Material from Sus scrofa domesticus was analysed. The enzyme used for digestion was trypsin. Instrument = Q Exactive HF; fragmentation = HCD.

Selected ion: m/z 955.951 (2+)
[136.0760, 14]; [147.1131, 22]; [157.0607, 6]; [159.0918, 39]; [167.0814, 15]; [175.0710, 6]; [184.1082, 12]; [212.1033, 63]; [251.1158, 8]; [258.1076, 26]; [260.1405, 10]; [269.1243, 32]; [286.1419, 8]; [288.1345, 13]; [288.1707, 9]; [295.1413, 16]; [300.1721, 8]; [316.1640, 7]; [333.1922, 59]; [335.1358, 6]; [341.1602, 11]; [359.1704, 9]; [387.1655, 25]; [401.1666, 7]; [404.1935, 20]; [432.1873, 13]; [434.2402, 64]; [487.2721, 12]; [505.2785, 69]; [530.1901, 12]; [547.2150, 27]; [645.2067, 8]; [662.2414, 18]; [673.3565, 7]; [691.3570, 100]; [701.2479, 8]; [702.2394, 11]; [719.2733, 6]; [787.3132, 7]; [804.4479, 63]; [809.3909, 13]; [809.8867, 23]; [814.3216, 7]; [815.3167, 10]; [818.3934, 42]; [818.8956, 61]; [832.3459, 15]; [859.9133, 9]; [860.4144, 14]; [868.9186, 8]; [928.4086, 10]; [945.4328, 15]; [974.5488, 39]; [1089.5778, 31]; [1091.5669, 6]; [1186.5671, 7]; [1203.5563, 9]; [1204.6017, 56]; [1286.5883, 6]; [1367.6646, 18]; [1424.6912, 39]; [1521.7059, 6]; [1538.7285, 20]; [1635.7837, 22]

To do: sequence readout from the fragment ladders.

The precursor's neutral mass is 1909.887 Da, given m/z 955.951 and charge 2+.

Reading the y ions from the C-terminus, with water plus a proton (19.018) as the start:
y1 147.1131: +128.0953 = K
y2 333.1922: +186.0791 = W
y3 434.2402: +101.0480 = T
y4 505.2785: +71.0383 = A
y5 691.3570: +186.0785 = W
y6 804.4479: +113.0909 = L/I
y8 974.5488: +170.1009 = possibly A + V, or G + L/I
y9 1089.5778: +115.0290 = possibly D
y10 1204.6017: +115.0239 = D
y11 1367.6646: +163.0629 = Y
y12 1424.6912: +57.0266 = G
y13 1538.7285: +114.0373 = N
y14 1635.7837: +97.0552 = P
Whole peptide (MH+) minus the last y ion: 275.11 = possibly F + Q, or K + M(+15.99), or M(+15.99) + Q

Sequence with mass gaps: [275.11 Da]PNGYD[115.0290 Da][170.1009 Da]LWATWK. Each L may be isoleucine.

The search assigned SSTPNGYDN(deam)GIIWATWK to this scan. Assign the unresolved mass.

- SST: calculated 275.112, observed 275.11
- N(deam): calculated 115.027, observed 115.0290
- GI: calculated 170.106, observed 170.1009
Peptide mass: 1909.885 Da (calculated).

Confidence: very high
Peaks accounted for:
| m/z | ion |
|---|---|
| 147.1131 | y1+ |
| 333.1922 | y2+ |
| 434.2402 | y3+ |
| 505.2785 | y4+ |
| 691.3570 | y5+ |
| 804.4479 | y6+ |
| 974.5488 | y8+ |
| 1089.5778 | y9+ |
| 1204.6017 | y10+ |
| 1367.6646 | y11+ |
| 1424.6912 | y12+ |
| 1538.7285 | y13+ |
| 1635.7837 | y14+ |
| 818.3934 | y14++ |
| 868.9186 | y15++ |
| 175.0710 | b2+ |
| 316.1640 | y2-NH3+ |
| 487.2721 | y4-H2O+ |
| 1521.7059 | y13-NH3+ |
| 809.3909 | y14-H2O++ |
| 809.8867 | y14-NH3++ |
| 859.9133 | y15-H2O++ |
| 157.0607 | b2-H2O+ |
| 258.1076 | b3-H2O+ |
| 184.1082 | internal-PN-CO |
| 212.1033 | internal-PN |
| 260.1405 | internal-TW-CO |
| 269.1243 | internal-PNG |
| 286.1419 | internal-STP |
| 288.1345 | internal-TW |
| 300.1721 | internal-IW |
| 335.1358 | internal-NGY |
| 341.1602 | internal-WAT-H2O |
| 359.1704 | internal-WAT |
| 401.1666 | internal-DN(deam)GI |
| 432.1873 | internal-PNGY |
| 547.2150 | internal-PNGYD |
| 662.2414 | internal-PNGYDN(deam) |
| 136.0760 | Y immonium |
| 159.0918 | W immonium |
| 818.8956 | y14++ M+1 |
| 860.4144 | y15-H2O++ M+1 |